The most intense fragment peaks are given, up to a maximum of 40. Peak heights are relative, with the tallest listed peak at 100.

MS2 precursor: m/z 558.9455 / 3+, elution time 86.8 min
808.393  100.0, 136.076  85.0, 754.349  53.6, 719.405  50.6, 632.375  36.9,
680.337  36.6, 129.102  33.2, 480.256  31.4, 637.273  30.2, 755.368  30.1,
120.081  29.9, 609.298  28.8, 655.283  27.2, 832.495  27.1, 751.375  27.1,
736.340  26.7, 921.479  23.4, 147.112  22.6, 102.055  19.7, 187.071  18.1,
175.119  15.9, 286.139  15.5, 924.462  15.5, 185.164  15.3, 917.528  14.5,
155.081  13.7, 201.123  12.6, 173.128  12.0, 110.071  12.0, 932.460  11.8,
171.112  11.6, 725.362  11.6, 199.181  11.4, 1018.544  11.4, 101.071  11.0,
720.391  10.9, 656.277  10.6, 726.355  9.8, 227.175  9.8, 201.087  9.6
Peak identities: 175.119 y1 +R; 480.256 y4 +YAA; 609.298 y5 +E; 680.337 y6 +A; 751.375 y7 +A; 808.393 y8 +G; 921.479 y9 +I; 655.283 b6; 754.349 b7 +V; 924.462 b9 +IG; 637.273 b6-H2O; 736.340 b7-H2O; 726.355 a7; 155.081 int GP; 171.112 int IG; 201.087 int AE; 102.055 immonium E; 110.071 immonium H; 120.081 immonium F; 136.076 immonium Y
Possible peptides:
#1 HFGPESVIGAAEYAAR: 99%
PTMs: none
Molecular formula: C75H111N21O23
Precursor error: -0.9 ppm
Explained intensity: 62%
Bonds covered: 8 of 15
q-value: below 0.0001
Neutral mass: 1673.815 Da
Residues the ladder does not order: H1-S6, Y13-A15

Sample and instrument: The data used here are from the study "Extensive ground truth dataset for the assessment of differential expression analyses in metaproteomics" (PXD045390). Peptides were generated by digestion with trypsin. The peptide ions were fragmented by HCD; the mass spectrometer was Orbitrap Exploris 480.